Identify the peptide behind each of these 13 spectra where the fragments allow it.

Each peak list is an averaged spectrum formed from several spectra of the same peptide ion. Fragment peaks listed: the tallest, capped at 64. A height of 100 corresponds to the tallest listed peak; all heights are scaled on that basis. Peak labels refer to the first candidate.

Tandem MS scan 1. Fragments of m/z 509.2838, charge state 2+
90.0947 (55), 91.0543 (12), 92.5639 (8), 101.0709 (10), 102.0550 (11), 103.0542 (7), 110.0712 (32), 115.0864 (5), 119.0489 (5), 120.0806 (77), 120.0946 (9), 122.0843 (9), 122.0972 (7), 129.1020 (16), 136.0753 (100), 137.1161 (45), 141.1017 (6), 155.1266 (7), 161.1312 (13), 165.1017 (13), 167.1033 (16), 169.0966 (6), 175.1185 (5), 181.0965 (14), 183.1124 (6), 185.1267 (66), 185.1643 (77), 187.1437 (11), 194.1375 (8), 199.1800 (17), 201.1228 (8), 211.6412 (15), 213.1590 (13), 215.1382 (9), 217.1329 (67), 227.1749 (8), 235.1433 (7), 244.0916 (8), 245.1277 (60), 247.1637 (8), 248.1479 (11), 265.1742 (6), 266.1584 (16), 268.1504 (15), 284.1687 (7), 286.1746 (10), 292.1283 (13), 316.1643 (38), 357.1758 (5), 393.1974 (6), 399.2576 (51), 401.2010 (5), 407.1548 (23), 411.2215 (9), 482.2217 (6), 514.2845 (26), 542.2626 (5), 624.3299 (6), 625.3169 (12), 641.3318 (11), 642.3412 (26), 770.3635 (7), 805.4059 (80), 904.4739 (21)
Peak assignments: {"y1": 185.1267, "y2": 286.1746, "y3": 399.2576, "y4": 514.2845, "y5": 642.3412, "y6": 805.4059, "y7": 904.4739, "b2": 213.1590, "y5-H2O": 624.3299, "y5-NH3": 625.3169, "a2": 185.1643, "int QDL": 357.1758, "int YQD": 407.1548, "immonium Q": 101.0709, "immonium Y": 136.0753}
Candidate: IVYQDLTR[Label:13C(6)15N(4)]
Est. probability: 99%

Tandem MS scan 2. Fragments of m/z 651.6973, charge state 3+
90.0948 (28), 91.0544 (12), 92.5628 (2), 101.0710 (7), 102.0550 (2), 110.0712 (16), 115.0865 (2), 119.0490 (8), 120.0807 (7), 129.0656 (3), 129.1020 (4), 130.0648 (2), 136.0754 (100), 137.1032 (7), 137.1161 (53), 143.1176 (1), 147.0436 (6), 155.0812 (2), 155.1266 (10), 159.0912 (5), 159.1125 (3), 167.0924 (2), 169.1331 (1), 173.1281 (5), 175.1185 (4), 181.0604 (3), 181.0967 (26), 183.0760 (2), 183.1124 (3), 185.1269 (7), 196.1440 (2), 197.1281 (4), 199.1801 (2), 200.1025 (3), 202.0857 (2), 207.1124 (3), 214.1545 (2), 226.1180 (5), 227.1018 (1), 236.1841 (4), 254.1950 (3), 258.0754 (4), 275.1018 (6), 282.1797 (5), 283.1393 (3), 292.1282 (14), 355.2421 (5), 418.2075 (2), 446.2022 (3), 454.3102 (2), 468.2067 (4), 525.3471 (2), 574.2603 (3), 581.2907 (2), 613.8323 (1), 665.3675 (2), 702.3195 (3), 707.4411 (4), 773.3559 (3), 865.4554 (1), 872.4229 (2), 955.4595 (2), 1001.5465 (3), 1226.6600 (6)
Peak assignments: {"y1": 155.1266, "y2": 254.1950, "y3": 355.2421, "y4": 454.3102, "y5": 525.3471, "y9": 1001.5465, "y11": 1226.6600, "y11++": 613.8323, "b2": 292.1282, "y1-H2O": 137.1161, "y2-H2O": 236.1841, "b2-NH3": 275.1018, "int PQG": 283.1393, "int PQGY": 446.2022, "int PQGYQ": 574.2603, "int PQGYQQ": 702.3195, "immonium Q": 101.0710, "immonium Y": 136.0754}
Candidate: YQISVK[Label:13C(6)15N(2)]PQGYQQAVTVK[Label:13C(6)15N(2)]
Est. probability: 99%

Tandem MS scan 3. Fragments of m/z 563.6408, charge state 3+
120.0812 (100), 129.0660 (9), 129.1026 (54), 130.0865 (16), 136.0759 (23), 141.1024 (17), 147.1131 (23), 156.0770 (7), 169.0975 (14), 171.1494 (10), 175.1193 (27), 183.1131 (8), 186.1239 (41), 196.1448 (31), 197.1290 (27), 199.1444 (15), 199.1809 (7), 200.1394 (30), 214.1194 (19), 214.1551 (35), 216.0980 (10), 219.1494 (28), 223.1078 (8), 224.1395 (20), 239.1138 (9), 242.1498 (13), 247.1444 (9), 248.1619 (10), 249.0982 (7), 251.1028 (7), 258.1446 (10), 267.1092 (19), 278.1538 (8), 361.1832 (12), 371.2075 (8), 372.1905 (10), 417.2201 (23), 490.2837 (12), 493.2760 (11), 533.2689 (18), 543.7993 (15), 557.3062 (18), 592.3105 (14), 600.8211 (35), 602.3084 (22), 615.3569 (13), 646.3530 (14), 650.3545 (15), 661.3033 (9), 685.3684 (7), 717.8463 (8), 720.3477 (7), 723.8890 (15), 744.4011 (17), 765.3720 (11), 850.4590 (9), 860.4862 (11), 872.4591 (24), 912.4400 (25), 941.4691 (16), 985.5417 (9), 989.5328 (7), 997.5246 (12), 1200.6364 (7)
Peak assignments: {"y1": 175.1193, "y4": 417.2201, "b2": 242.1498, "b5": 602.3084, "y10-H2O++": 592.3105, "b2-H2O": 224.1395, "b3-H2O": 371.2075, "b3-NH3": 372.1905, "b6-H2O": 685.3684, "a2": 214.1551, "int FVN": 361.1832, "immonium F": 120.0812}
Candidate: QLFVNTLQEK[Propionamide]GANR
Est. probability: 90%

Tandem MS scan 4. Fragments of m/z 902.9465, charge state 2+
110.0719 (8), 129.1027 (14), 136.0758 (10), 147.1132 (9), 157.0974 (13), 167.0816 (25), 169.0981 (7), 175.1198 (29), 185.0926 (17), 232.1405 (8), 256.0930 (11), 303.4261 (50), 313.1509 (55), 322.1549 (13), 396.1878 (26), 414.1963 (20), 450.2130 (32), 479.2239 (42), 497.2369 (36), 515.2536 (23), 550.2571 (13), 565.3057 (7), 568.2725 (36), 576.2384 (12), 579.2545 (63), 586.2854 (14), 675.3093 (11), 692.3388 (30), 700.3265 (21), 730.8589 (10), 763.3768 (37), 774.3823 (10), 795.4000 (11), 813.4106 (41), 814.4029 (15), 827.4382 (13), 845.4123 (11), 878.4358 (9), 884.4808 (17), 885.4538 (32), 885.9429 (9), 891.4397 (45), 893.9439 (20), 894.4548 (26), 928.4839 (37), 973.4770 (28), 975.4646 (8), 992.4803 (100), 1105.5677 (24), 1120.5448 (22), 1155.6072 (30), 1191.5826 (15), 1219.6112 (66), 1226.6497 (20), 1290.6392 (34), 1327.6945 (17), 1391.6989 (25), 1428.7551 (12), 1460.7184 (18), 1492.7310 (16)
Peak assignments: {"y1": 175.1198, "y2": 322.1549, "y3": 450.2130, "y4": 579.2545, "y5": 692.3388, "y6": 763.3768, "y7": 891.4397, "y8": 992.4803, "y9": 1105.5677, "y10": 1219.6112, "y11": 1290.6392, "y12": 1391.6989, "y13": 1492.7310, "b2": 185.0926, "b4": 313.1509, "b5": 414.1963, "b6": 515.2536, "b7": 586.2854, "b8": 700.3265, "b9": 813.4106, "b13": 1226.6497, "y5-NH3": 675.3093, "y7-CH4SO": 827.4382, "y8-CH4SO": 928.4839, "y8-NH3": 975.4646, "y10-CH4SO": 1155.6072, "y12-CH4SO": 1327.6945, "y13-CH4SO": 1428.7551, "b2-H2O": 167.0816, "b5-H2O": 396.1878, "b6-H2O": 497.2369, "b7-H2O": 568.2725, "b9-H2O": 795.4000, "a2": 157.0974, "prec-H2O++": 893.9439, "b9 M+1": 814.4029, "prec-H2O++ M+1": 894.4548}
Candidate: [Acetyl]-AAGATTANITQAIEQM[Oxidation]R
Est. probability: 99%

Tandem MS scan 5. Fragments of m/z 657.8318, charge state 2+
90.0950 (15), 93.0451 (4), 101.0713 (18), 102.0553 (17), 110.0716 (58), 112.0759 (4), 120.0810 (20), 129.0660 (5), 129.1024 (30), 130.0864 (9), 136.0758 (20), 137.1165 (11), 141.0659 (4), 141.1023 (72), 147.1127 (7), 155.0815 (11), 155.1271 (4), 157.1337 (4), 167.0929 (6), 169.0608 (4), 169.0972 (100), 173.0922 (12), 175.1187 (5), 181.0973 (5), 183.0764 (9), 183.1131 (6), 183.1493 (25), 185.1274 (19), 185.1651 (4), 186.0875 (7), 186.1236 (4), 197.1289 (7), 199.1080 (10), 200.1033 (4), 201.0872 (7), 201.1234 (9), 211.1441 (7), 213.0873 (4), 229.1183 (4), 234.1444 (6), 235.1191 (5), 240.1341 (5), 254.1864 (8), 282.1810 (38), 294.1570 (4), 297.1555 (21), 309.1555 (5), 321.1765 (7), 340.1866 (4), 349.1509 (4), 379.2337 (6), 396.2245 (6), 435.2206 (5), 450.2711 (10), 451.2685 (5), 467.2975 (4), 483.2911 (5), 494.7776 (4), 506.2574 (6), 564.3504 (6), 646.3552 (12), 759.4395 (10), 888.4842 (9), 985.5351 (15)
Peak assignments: {"y1": 185.1274, "y4": 483.2911, "y5": 646.3552, "y6": 759.4395, "y7": 888.4842, "y8": 985.5351, "b2": 201.0872, "b2-H2O": 183.0764, "a1": 102.0553, "a2": 173.0922, "immonium Y": 136.0758}
Candidate: EAEPEIYNAIR[Label:13C(6)15N(4)]
Est. probability: 99%

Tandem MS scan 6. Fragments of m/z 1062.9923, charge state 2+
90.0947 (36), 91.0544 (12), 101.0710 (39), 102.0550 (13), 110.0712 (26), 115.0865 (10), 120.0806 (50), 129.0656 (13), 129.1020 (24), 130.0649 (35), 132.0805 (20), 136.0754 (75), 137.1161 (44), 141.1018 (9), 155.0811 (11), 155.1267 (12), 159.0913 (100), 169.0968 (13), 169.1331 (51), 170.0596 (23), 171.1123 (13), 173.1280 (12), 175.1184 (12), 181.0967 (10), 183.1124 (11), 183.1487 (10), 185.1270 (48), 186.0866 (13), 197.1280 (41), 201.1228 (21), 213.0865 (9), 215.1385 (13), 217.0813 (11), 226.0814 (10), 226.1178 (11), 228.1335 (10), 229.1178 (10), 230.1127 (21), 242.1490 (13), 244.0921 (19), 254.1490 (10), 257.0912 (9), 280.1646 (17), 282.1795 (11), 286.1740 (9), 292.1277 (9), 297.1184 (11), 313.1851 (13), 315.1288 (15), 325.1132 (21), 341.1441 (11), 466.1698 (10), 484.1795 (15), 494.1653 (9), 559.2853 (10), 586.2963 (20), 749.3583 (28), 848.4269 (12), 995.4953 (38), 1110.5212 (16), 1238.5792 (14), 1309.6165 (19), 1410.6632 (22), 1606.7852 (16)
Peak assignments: {"immonium Q": 101.0710, "immonium F": 120.0806, "immonium Y": 136.0754, "immonium W": 159.0913}
Candidate: WSDGTPVTAQDFVYSWQR[Dehydrated]
Est. probability: 60%

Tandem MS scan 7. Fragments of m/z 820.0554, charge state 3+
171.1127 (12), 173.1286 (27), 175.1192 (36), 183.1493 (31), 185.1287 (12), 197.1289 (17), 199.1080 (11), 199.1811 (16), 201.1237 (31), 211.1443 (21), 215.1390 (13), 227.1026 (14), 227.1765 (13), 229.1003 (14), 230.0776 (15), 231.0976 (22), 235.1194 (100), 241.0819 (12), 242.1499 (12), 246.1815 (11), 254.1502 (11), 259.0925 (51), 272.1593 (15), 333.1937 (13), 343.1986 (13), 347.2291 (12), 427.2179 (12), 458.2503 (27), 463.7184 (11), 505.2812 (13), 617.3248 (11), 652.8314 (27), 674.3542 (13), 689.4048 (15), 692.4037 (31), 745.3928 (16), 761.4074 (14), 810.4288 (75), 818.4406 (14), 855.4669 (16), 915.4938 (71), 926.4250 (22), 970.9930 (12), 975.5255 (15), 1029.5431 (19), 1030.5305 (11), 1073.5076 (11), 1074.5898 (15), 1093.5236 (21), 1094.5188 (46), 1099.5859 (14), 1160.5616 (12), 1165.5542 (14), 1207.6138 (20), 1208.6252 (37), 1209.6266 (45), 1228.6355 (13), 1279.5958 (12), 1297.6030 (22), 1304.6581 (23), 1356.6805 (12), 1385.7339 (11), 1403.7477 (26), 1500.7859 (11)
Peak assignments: {"y2": 333.1937, "y4": 505.2812, "y6": 689.4048, "y7": 818.4406, "y8": 915.4938, "y8++": 458.2503, "y9": 1030.5305, "b2": 259.0925, "b11": 1297.6030, "b2-H2O": 241.0819, "b10-NH3": 1165.5542, "b11-H2O": 1279.5958, "a2": 231.0976}
Candidate: EELPMKPEDIDMN[Deamidated]PEALTAWK
Est. probability: 90%

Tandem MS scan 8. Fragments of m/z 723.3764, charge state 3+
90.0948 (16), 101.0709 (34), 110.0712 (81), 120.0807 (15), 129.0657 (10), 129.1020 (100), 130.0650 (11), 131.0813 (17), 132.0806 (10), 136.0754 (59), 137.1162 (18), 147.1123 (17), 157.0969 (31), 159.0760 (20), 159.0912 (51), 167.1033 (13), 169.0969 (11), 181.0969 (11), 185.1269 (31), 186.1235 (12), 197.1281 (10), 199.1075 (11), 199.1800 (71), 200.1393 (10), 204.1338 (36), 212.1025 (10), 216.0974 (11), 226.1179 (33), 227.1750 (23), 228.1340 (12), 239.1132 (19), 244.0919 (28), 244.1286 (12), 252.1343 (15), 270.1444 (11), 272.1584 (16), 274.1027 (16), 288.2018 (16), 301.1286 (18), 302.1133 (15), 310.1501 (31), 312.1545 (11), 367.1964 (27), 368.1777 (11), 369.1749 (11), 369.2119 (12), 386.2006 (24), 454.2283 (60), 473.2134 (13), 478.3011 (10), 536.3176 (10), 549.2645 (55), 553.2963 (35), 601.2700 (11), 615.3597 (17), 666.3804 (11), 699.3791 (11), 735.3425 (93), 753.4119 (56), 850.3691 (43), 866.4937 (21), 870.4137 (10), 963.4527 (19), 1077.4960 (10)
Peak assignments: {"y1": 147.1123, "y2": 204.1338, "y3": 367.1964, "y4": 454.2283, "y5": 553.2963, "y6": 666.3804, "y7": 753.4119, "y8": 866.4937, "y1-H2O": 129.1020, "y2-H2O": 186.1235, "int GVS-H2O": 226.1179, "int GVS": 244.1286, "int SAD": 274.1027, "immonium Q": 101.0709, "immonium Y": 136.0754}
Candidate: M[Oxidation]YLQGK[Label:13C(6)15N(2)]GVSADQISIVSYGK
Est. probability: 90%

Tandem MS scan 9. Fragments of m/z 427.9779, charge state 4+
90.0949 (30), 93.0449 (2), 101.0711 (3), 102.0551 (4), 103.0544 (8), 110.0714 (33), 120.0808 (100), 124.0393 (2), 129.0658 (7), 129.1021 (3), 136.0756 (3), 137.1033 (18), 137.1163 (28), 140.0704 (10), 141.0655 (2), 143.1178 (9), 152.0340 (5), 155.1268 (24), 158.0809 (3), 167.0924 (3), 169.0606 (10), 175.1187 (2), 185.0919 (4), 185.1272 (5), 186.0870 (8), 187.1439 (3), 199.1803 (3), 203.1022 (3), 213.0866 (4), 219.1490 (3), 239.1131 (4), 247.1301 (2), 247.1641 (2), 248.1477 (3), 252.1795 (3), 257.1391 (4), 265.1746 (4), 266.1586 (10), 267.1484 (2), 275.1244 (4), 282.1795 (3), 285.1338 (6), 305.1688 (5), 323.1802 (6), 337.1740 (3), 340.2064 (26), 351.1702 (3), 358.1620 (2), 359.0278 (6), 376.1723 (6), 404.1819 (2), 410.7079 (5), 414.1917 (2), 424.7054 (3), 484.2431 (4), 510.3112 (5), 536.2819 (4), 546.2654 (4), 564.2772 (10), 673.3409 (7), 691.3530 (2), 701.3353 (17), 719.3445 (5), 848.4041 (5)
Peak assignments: {"y1": 155.1268, "y3": 340.2064, "y5": 510.3112, "b6": 719.3445, "y1-H2O": 137.1163, "y2-H2O": 265.1746, "y2-NH3": 266.1586, "y3-NH3": 323.1802, "b2-H2O": 213.0866, "b5-H2O": 564.2772, "b6-H2O": 701.3353, "b6-H2O++": 351.1702, "b7-H2O": 848.4041, "b7-H2O++": 424.7054, "a1": 102.0551, "a2": 203.1022, "a6": 691.3530, "int GQ": 186.0870, "int TH": 239.1131, "int HH-CO": 247.1301, "int HF-CO": 257.1391, "int HH": 275.1244, "int HF": 285.1338, "int THH-H2O": 358.1620, "int THH": 376.1723, "immonium Q": 101.0711, "immonium H": 110.0714, "immonium F": 120.0808}
Candidate: ETITHHFFVSGIGQK[Label:13C(6)15N(2)]
Est. probability: 90%

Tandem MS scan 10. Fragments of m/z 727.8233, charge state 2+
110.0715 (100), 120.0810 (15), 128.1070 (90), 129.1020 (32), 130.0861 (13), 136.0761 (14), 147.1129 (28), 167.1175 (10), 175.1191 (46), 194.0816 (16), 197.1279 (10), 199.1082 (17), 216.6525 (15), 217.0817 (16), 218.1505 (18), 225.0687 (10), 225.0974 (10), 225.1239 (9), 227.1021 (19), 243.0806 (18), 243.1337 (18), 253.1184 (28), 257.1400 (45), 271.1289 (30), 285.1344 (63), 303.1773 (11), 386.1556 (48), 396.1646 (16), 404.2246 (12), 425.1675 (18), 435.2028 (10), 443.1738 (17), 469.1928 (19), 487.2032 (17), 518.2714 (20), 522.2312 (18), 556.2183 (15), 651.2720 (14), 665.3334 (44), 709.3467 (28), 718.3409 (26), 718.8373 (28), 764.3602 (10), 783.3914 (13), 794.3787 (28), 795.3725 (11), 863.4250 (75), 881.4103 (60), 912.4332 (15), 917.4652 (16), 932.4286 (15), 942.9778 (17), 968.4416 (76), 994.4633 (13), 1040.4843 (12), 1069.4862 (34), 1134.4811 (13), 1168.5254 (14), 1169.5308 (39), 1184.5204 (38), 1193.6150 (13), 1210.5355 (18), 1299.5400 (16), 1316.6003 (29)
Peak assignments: {"y1": 175.1191, "y2": 303.1773, "y3": 404.2246, "y4": 518.2714, "y5": 665.3334, "y6": 794.3787, "y7": 881.4103, "y8": 968.4416, "y9": 1069.4862, "y10": 1184.5204, "y11": 1299.5400, "b2": 271.1289, "b3": 386.1556, "b4": 487.2032, "b2-H2O": 253.1184, "b4-H2O": 469.1928, "a1": 128.1070, "a2": 243.1337, "int DT": 217.0817, "immonium F": 120.0810, "y6 M+1": 795.3725}
Candidate: [Acetyl]-LDDTSSEFNTQR
Est. probability: 99%

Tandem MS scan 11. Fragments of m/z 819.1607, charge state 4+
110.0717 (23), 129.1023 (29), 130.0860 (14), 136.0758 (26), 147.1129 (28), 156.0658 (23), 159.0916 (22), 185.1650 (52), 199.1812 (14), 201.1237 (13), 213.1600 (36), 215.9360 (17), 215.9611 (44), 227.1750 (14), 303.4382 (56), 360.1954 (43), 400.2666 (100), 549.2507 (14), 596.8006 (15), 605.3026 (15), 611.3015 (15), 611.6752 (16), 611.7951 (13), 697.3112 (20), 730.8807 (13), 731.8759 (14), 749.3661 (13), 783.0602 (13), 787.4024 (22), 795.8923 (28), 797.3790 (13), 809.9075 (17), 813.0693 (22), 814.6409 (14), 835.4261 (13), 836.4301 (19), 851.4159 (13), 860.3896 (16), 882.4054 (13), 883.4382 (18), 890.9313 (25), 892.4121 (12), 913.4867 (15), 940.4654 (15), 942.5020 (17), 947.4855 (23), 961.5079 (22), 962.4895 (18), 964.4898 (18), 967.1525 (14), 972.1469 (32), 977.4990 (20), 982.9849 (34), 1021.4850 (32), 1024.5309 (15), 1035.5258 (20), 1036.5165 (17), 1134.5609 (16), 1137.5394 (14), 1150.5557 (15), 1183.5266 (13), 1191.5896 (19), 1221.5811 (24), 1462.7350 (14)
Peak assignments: {"y1": 147.1129, "y3": 400.2666, "y7": 836.4301, "y8": 964.4898, "y9": 1035.5258, "y10": 1150.5557, "y11": 1221.5811, "y11++": 611.3015, "y13": 1462.7350, "y13++": 731.8759, "y14++": 795.8923, "y15++": 890.9313, "y16++": 947.4855, "y17++": 982.9849, "y26+++": 972.1469, "b2": 213.1600, "b3": 360.1954, "b10": 1137.5394, "y1-H2O": 129.1023, "y1-NH3": 130.0860, "y14-NH3++": 787.4024, "y15-NH3++": 882.4054, "a2": 185.1650, "prec-H2O++++": 814.6409, "immonium W": 159.0916, "y11++ M+1": 611.7951, "y9 M+1": 1036.5165}
Candidate: IVM[Oxidation]PPKPDENTAALW[Trp->Kynurenin]QQLADAQSSFDPRK
Est. probability: 99%

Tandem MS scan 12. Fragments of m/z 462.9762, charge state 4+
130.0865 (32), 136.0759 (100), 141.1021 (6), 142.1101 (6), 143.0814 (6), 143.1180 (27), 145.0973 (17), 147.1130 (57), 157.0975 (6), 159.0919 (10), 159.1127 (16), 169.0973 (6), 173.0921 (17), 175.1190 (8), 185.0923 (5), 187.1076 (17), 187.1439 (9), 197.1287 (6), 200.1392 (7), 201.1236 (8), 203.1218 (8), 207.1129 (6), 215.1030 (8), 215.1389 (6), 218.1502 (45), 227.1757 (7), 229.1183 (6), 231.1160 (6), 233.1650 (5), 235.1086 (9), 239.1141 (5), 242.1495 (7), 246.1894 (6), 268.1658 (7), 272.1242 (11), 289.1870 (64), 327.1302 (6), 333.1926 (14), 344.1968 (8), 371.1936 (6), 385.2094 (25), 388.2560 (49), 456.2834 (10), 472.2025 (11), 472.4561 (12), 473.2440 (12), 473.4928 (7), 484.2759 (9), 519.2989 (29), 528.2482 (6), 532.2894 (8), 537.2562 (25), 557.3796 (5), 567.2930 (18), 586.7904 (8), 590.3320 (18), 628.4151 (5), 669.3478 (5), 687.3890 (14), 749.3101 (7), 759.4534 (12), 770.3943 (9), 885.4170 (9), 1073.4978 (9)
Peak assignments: {"y1": 147.1130, "y2": 218.1502, "y3": 289.1870, "y3++": 145.0973, "y4": 388.2560, "y5": 519.2989, "y6": 590.3320, "y7": 687.3890, "y7++": 344.1968, "b2": 173.0921, "y1-NH3": 130.0865, "y2-H2O": 200.1392, "y2-NH3": 201.1236, "b3-H2O": 268.1658, "int VAA": 242.1495}
Candidate: ATIDGLENM[Oxidation]NSPAMVAAK
Est. probability: 90%

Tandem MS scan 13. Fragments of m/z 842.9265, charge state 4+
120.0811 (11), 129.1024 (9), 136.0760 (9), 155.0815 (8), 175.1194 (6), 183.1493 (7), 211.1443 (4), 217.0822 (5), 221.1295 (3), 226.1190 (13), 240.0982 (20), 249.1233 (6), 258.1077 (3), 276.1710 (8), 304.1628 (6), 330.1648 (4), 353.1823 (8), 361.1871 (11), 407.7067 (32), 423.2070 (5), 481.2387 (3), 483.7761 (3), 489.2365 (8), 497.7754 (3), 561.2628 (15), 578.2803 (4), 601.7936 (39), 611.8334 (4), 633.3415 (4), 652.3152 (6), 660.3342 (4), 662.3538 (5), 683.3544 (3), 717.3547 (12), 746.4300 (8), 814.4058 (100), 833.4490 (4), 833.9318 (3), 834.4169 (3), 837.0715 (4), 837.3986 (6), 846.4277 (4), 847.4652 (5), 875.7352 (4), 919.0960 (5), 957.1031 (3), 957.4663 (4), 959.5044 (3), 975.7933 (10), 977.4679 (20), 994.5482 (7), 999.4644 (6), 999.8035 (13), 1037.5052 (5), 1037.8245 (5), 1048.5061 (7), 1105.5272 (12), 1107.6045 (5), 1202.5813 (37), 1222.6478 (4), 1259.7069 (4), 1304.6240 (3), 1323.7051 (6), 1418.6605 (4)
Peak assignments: {"y1": 175.1194, "y2": 304.1628, "y5": 561.2628, "y6": 660.3342, "y7": 717.3547, "y8": 814.4058, "y8++": 407.7067, "y9": 977.4679, "y9++": 489.2365, "y10": 1048.5061, "y11": 1105.5272, "y12": 1202.5813, "y12++": 601.7936, "y13++": 652.3152, "y14": 1418.6605, "int PG": 155.0815, "int PI-CO": 183.1493, "int PI": 211.1443, "int DT": 217.0822, "int TF-CO": 221.1295, "int PGA": 226.1190, "int GAE-H2O": 240.0982, "int TF": 249.1233, "int GAE": 258.1077, "int FK": 276.1710, "int IDT": 330.1648, "immonium F": 120.0811, "immonium Y": 136.0760}
Candidate: LMQMAERFKMPIITFIDTPGAYPGVGAEER
Est. probability: 90%

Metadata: The origin of the sample is Escherichia coli. Fragmented using HCD.